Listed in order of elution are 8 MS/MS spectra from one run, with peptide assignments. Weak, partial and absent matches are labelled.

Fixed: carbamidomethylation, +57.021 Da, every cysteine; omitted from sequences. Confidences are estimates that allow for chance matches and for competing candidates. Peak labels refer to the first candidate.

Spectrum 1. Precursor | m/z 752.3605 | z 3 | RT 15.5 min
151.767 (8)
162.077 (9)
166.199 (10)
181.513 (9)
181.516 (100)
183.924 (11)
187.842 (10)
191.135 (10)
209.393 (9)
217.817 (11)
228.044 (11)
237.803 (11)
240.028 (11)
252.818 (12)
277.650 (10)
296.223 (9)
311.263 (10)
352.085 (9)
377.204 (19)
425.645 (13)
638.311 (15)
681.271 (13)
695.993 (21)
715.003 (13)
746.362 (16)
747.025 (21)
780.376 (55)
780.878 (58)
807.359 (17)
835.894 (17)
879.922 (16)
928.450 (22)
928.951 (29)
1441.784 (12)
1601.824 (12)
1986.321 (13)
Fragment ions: 377.204 is y7++ | 780.376 is y15++ | 879.922 is y17++ | 928.450 is y18++ | 835.894 is b18++ | 746.362 is prec-H2O+++ | 780.878 is y15++ isotope | 928.951 is y18++ isotope
Matches:
- IGGDGPAQGSGYPAHHPAPQNAR (tentative)

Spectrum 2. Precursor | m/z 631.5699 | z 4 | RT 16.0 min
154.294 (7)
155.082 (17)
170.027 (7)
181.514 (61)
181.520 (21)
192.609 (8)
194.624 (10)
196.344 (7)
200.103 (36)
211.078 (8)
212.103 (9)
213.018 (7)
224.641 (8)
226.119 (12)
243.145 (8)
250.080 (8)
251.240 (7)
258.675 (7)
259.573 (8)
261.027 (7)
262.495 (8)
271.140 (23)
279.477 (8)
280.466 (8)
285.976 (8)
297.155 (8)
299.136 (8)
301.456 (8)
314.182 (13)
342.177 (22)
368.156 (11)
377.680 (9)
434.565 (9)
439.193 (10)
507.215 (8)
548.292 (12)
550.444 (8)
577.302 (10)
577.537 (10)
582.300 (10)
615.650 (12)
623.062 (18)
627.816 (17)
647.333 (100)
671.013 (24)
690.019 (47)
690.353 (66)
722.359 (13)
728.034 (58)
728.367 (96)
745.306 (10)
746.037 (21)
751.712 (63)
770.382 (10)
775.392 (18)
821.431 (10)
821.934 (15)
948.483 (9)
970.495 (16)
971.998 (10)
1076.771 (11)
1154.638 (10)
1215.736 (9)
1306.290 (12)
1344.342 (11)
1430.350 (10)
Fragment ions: 194.624 is y3++ | 582.300 is y12++ | 821.431 is y16++ | 970.495 is y19++ | 647.333 is y19+++ | 671.013 is y20+++ | 690.019 is y21+++ | 728.034 is y22+++ | 751.712 is y23+++ | 775.392 is y24+++ | 200.103 is b3 | 271.140 is b4 | 342.177 is b5 | 439.193 is b6-NH3 | 243.145 is a4 | 314.182 is a5 | 212.103 is int. PGG | 226.119 is int. GAP | 299.136 is int. PNS | 690.353 is y21+++ isotope | 728.367 is y22+++ isotope | 821.934 is y16++ isotope
Matches:
- GAAAANGAPNSPPRQPGGPPASPDRGR (fairly confident)

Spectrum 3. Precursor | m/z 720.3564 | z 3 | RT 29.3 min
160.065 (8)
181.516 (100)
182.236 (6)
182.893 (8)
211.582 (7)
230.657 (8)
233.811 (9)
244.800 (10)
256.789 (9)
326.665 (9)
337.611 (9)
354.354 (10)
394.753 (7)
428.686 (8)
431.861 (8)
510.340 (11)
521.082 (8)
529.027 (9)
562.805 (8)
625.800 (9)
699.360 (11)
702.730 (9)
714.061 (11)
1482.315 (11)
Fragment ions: none
Matches: not identified

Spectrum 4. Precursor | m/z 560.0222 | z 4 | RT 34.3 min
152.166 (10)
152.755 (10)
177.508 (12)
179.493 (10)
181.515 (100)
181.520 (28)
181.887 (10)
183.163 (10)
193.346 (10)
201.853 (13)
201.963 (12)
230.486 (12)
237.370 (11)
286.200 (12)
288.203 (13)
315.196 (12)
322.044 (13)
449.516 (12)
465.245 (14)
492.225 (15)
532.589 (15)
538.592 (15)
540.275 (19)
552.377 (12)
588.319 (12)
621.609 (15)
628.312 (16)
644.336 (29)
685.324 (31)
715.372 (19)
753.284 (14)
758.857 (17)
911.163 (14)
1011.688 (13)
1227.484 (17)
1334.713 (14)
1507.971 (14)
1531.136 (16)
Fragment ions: none
Matches: unknown

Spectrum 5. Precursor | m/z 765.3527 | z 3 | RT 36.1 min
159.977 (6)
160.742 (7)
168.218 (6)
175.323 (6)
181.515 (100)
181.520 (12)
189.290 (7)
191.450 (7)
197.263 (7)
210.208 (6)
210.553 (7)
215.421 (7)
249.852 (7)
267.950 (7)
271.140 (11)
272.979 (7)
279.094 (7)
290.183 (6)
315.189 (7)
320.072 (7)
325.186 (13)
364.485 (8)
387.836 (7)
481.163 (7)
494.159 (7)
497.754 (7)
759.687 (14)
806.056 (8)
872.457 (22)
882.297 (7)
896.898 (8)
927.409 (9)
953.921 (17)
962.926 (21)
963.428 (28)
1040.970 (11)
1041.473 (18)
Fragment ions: none
Matches: no peptide assigned

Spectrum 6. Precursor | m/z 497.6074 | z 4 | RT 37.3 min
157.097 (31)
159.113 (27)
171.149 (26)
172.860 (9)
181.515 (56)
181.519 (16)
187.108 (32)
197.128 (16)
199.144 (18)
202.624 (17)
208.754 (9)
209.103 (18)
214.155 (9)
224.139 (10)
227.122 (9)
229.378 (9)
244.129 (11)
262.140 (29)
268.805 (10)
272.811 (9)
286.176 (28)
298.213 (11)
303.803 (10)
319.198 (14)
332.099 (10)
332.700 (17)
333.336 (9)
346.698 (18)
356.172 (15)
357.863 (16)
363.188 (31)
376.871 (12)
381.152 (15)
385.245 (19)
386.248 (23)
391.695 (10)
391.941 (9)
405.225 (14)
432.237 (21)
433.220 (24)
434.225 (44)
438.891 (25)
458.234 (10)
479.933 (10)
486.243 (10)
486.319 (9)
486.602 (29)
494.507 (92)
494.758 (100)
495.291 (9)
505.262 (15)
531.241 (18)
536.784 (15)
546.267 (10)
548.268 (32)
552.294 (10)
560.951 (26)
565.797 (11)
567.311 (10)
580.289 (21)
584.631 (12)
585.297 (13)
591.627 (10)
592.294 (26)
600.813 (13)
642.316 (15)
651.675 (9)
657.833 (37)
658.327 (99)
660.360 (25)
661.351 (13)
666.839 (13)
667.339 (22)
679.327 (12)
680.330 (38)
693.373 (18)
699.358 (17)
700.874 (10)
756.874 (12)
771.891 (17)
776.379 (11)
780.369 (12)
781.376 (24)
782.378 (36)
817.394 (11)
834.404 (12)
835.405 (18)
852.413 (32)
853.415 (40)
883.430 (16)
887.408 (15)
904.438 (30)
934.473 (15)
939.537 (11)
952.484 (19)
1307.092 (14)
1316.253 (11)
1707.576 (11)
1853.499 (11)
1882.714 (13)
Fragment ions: none
Matches: no confident match

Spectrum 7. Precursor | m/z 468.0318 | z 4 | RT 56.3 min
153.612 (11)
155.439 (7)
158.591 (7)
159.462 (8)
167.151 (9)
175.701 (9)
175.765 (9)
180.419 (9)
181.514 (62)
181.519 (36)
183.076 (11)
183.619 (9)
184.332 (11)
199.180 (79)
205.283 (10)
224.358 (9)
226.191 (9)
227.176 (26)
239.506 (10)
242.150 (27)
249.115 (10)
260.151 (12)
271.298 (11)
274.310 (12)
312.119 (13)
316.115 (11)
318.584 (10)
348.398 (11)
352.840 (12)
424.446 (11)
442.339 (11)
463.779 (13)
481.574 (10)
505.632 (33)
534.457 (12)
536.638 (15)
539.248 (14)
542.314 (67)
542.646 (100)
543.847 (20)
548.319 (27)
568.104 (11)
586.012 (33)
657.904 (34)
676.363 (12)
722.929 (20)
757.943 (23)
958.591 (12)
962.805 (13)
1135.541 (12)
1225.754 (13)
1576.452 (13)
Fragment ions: 958.591 is y9 | 543.847 is y10++ | 657.904 is y12++ | 757.943 is y14++ | 505.632 is y14+++ | 548.319 is y15+++ | 586.012 is y16+++ | 227.176 is b2 | 199.180 is a2 | 463.779 is prec-NH3++++
Matches:
- LLQAELDKLGKELATVK (fairly confident)

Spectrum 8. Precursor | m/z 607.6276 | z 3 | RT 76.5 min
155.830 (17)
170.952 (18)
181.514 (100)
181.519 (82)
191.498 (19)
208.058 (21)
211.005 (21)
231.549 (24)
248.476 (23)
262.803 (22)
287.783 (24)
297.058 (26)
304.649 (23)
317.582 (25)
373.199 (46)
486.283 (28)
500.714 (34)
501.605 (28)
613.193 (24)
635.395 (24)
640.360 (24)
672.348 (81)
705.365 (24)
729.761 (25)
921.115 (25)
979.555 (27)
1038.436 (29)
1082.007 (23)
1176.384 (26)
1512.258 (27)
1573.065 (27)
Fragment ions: none
Matches: unassigned

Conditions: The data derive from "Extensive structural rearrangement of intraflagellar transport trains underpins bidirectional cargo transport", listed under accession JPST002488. Source organism: Chlamydomonas reinhardtii. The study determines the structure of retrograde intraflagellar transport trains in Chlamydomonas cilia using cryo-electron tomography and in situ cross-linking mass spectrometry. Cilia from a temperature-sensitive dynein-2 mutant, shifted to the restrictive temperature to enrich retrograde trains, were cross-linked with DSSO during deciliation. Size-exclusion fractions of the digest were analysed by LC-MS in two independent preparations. The sample: strain: CC-4422 (dhc1b-3, mt+); genotype: dhc1b-3 temperature-sensitive dynein-2 heavy chain mutant; material: cilia; treatment: 34 °C for 10 hours, in situ DSSO cross-linking; medium: Tris-acetate-phosphate (TAP); extract: DSSO cross-linked peptides, size exclusion chromatography fraction; fraction: SEC C4. Proteins were subjected to digestion with trypsin. The data come from Orbitrap Eclipse.